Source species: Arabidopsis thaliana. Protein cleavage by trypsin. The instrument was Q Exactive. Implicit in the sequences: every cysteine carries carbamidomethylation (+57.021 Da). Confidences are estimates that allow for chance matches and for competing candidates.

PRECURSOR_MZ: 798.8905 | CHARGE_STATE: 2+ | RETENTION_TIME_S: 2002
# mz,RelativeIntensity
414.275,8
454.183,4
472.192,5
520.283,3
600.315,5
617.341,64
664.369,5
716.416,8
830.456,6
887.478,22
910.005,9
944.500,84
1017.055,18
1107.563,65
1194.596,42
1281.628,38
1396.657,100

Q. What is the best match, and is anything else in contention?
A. TVDSSYGGNVPTFPR, probability 99%

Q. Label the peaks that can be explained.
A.
1396.657,y13
944.500,y9
1107.563,y10
617.341,y5
1194.596,y11
1281.628,y12
887.478,y8
716.416,y6
830.456,y7
600.315,y5-NH3